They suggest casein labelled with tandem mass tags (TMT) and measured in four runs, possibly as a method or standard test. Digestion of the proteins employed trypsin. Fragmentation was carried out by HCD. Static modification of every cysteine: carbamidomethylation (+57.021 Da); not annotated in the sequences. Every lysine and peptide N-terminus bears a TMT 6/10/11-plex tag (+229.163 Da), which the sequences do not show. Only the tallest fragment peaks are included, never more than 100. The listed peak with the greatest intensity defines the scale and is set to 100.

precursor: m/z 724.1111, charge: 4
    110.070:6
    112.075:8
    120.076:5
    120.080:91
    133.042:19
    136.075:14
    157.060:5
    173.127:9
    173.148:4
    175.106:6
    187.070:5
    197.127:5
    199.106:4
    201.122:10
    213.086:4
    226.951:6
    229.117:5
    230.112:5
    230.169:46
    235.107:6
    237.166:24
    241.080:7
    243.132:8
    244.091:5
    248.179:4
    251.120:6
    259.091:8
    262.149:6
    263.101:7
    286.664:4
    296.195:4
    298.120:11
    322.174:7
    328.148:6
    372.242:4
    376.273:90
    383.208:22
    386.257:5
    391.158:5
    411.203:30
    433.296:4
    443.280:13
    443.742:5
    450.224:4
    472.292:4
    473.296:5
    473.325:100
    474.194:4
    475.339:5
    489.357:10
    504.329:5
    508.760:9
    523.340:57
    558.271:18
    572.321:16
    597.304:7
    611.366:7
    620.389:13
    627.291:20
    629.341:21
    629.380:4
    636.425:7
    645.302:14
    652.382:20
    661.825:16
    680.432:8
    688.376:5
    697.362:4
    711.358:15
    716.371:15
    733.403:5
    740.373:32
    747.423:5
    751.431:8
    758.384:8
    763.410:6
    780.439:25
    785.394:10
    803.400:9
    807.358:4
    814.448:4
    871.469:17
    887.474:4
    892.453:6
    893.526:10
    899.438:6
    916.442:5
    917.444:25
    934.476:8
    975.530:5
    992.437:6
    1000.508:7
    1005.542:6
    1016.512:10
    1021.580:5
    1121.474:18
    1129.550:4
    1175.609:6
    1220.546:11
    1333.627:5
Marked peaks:
| m/z | ion |
|---|---|
| 376.27 | y(1) |
| 523.34 | y(2) |
| 652.38 | y(3) |
| 780.44 | y(4) |
| 893.53 | y(5) |
| 1021.58 | y(6) |
| 372.24 | b(2) |
| 443.28 | b(3) |
| 572.32 | b(4) |
| 629.34 | b(5) |
| 716.37 | b(6) |
| 803.40 | b(7) |
| 917.44 | b(8) |
| 1016.51 | b(9) |
| 763.41 | y(4)-NH3 |
| 785.39 | b(7)-H2O |
| 899.44 | b(8)-H2O |
| 688.38 | a(6) |
| 391.16 | internal FDQ |
| 120.08 | imm(F) |
| 230.17 | whole tag |
ID: AAAEGSSNVFSMFDQTQIQEFK 99%
PTMs: only the fixed ones
Molecular formula: C122[13C]8H199N29[15N]2O41S
Calculated monoisotopic mass: 2892.4370 Da
Mass error: -7.5 ppm
Precursor neutral mass: 2892.415 Da
Order taken from the database: A1-A2, F10-T16